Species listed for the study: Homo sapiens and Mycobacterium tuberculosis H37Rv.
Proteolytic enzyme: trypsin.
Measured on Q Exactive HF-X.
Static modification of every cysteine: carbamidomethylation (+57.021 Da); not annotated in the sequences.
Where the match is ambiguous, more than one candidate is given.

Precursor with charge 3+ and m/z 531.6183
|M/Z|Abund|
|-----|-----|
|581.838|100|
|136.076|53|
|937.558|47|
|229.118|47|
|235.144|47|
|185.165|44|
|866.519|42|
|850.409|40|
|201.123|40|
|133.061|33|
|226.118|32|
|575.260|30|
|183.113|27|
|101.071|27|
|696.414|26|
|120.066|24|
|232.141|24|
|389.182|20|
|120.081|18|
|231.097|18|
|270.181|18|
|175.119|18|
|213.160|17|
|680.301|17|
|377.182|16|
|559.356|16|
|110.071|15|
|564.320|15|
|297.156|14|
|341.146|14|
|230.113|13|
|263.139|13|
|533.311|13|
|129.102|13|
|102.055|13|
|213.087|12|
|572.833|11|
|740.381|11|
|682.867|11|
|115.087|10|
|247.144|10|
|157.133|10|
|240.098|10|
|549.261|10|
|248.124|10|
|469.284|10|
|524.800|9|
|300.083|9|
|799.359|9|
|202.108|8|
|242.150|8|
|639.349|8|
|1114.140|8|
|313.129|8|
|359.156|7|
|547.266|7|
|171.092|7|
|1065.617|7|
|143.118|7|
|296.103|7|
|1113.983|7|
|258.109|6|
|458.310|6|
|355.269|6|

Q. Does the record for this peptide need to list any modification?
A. Nope.

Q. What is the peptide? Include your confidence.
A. LDSDPQAGLHTLVAR (prob. 99%)

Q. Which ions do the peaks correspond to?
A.
y1 175.119
y4 458.310
y5 559.356
y6 696.414
y8 866.519
y9 937.558
y9++ 469.284
y10 1065.617
y10++ 533.311
y11++ 581.838
y12++ 639.349
y13++ 682.867
y14++ 740.381
b2 229.118
y10-NH3++ 524.800
y11-H2O++ 572.833
a2 201.123
int(AGL) 242.150
int(PQA) 297.156
int(DPQ) 341.146
Imm-Q 101.071
Imm-H 110.071

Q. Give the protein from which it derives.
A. ESX-5 secretion system protein EccC5 (eccC5, P9WNA5, Mycobacterium tuberculosis), residues 1078 to 1092.

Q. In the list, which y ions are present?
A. y1, y4, y5, y6, y8, y9, y10, y11, y12, y13 and y14.

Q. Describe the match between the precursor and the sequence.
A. From the calculated m/z, 531.6179, an error of +0.8 ppm follows.

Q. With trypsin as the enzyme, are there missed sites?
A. No missed sites.